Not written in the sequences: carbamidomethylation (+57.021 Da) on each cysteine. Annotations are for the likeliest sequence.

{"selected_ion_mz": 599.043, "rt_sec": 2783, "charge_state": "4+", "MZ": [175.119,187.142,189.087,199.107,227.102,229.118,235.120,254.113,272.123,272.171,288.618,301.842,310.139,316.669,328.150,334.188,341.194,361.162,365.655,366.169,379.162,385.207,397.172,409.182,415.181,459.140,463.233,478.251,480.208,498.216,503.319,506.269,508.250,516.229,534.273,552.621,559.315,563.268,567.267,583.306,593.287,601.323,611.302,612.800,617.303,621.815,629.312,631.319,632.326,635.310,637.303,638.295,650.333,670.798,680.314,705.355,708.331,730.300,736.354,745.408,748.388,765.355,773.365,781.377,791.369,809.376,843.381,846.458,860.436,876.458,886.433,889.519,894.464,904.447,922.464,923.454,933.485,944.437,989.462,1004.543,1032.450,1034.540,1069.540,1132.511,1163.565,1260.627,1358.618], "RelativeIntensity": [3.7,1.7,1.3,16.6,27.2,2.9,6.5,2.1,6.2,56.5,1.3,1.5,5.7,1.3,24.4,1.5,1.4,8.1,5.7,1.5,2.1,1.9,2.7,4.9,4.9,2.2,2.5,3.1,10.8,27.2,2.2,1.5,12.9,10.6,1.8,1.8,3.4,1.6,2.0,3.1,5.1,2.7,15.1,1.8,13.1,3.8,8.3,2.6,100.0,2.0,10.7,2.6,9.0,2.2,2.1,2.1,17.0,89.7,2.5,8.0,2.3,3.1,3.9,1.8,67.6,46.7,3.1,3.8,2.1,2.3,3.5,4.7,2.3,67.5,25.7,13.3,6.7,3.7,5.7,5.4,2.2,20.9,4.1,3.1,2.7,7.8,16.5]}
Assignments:
y1+ +R	175.119
y2+ +P	272.171
y4++ +HS(+79.97)	288.618
y6+ +PG	730.300
y6++	365.655
y7+ +I	843.381
y8+ +T	944.437
y9++ +S	516.229
y10+ +T	1132.511
y12+ +PE	1358.618
y13++ +I	736.354
y17+++	629.312
b3+ +SSP	272.123
b4+ +H	409.182
b5+ +V	508.250
b6+ +E	637.303
b7+ +A	708.331
b8+ +T	809.376
b9+ +I	922.464
b12++ +IPE	631.319
y3-H3PO4+	341.194
y4-H3PO4+	478.251
y6-H3PO4+	632.326
y6-H3PO4++	316.669
y7-H3PO4+	745.408
y8-H3PO4+	846.458
y9-H3PO4+	933.485
y10-H3PO4+	1034.540
y11-H3PO4+	1163.565
y12-H3PO4+	1260.627
y12-H2O++	670.798
y17-H3PO4++	894.464
b3-H2O+	254.113
b6-H2O++	310.139
b8-H2O+	791.369
b9-H2O+	904.447
a8+	781.377
int(TS)	189.087
int(PE-CO)	199.107
int(PE)	227.102
int(VE)	229.118
int(PH)	235.120
int(PET)	328.150
int(PHV)	334.188
int(PETS)	415.181
int(PGHS(+79.97))	459.140
int(PHVE)	463.233
int(PHVEAT)	635.310
Possible peptides:
* SSPHVEATIIPETSTIPGHS(+79.97)PR: 0.99
Mods: phosphorylation on S20; Matched intensity: 80%; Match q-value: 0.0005; Observed mass: 2392.143 Da

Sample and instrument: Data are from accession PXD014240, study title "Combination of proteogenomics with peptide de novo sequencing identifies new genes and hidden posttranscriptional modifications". This sample is of Sordaria macrospora origin. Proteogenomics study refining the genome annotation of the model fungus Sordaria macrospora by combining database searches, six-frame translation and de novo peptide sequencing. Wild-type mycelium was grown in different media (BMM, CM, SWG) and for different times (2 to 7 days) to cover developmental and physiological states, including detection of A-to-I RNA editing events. Sample details: strain: R19027 (wild type); genotype: wild type; genome: PRJNA391581; material: mycelium; time: 7 days; medium: BMM liquid medium; method: trypsin digestion, pH 8. The protease used was trypsin.